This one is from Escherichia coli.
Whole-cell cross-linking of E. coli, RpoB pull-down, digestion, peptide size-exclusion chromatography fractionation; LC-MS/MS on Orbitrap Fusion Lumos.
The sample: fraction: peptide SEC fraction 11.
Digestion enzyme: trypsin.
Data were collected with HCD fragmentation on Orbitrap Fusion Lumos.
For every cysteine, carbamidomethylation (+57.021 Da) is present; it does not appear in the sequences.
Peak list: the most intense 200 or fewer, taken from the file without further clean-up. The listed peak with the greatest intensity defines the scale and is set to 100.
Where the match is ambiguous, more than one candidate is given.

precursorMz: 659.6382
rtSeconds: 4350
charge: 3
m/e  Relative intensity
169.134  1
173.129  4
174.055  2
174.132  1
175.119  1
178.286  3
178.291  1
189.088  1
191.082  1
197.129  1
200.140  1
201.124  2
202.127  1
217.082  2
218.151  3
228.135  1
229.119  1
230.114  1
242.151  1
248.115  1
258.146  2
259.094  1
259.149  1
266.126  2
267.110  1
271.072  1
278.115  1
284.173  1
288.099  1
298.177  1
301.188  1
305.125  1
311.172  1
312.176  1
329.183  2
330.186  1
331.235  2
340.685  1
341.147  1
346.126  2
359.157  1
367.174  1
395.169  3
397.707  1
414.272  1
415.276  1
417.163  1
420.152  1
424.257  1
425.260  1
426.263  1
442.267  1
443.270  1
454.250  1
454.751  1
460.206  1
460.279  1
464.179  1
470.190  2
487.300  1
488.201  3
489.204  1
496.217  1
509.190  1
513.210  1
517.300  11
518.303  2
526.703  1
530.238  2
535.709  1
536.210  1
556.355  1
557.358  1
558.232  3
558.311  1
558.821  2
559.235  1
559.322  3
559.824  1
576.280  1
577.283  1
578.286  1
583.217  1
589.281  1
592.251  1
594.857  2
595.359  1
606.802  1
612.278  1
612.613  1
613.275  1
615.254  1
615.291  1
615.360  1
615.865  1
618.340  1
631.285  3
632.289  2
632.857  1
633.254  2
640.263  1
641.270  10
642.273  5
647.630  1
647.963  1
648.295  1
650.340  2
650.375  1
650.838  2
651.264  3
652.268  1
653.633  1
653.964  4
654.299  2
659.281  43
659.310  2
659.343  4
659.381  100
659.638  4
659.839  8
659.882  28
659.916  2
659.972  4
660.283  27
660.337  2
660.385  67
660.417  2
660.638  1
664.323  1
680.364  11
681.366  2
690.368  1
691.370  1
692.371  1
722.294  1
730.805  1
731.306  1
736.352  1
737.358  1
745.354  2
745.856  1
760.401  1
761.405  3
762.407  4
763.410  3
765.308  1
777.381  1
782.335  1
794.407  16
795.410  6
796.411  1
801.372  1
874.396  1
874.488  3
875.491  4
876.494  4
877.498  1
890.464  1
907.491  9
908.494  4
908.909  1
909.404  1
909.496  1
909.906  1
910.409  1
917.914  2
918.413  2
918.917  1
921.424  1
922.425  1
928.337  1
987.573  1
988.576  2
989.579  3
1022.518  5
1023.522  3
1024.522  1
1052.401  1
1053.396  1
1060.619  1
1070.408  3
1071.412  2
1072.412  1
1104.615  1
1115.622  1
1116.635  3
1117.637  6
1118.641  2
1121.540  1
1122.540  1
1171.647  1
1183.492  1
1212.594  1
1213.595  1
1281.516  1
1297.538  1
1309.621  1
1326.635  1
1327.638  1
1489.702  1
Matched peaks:
mz,ion
218.151,y_2 +AK
331.235,y_3 +I
460.279,y_4 +E
517.300,y_5 +G
680.364,y_6 +Y
340.685,y_6^2
794.407,y_7 +N
397.707,y_7^2
907.491,y_8 +L
454.250,y_8^2
1022.518,y_9 +D
1212.594,y_10 +W[+3.9949]
606.802,y_10^2
1326.635,y_11 +N
1489.702,y_12 +Y
745.354,y_12^2
874.396,y_14^2 +EE
917.914,y_15^2 +S
612.278,y_15^3
230.114,b_3 +AAS
359.157,b_4 +E
488.201,b_5 +E
651.264,b_6 +Y
765.308,b_7 +N
1070.408,b_9 +W[+3.9949]D
1183.492,b_10 +L
1297.538,b_11 +N
200.140,y_2-H2O
201.124,y_2-NH3
442.267,y_4-H2O
777.381,y_7-NH3
890.464,y_8-NH3
1309.621,y_11-NH3
736.352,y_12-H2O^2
908.909,y_15-H2O^2
909.404,y_15-NH3^2
341.147,b_4-H2O
470.190,b_5-H2O
633.254,b_6-H2O
1052.401,b_9-H2O
460.206,a_5
653.633,precursor-H2O^3
653.964,precursor-NH3^3
659.638,precursor^3
189.088,int SE-CO
217.082,int SE
228.135,int LN
229.119,int DL
259.094,int EE
278.115,int YN
305.125,int NW[+3.9949]
346.126,int SEE
417.163,int ASEE
420.152,int NW[+3.9949]D
464.179,int NYGE
509.190,int SEEY
583.217,int YNW[+3.9949]D
202.127,y_2-NH3+i
454.751,y_8^2+i
489.204,b_5+i
518.303,y_5+i
612.613,y_15^3+i
652.268,b_6+i
654.299,precursor-NH3^3+i
681.366,y_6+i
745.856,y_12^2+i
795.410,y_7+i
796.411,y_7+2i
908.494,y_8+i
909.496,y_8+2i
909.906,y_15-NH3^2+i
910.409,y_15-NH3^2+2i
918.413,y_15^2+i
918.917,y_15^2+2i
1023.522,y_9+i
1024.522,y_9+2i
1053.396,b_9-H2O+i
1071.412,b_9+i
1072.412,b_9+2i
1213.595,y_10+i
1327.638,y_11+i
Possible sequences:
  AASEEYNW[+3.9949]DLNYGEIAK | 90%
PTMs: oxidation to kynurenine on W8
Chemical formula: C87H125N21O32
Monoisotopic mass: 1975.8800 Da
Explained intensity: 26%
Bonds covered: 14 of 16
Species: Escherichia coli
Neutral mass: 1975.893 Da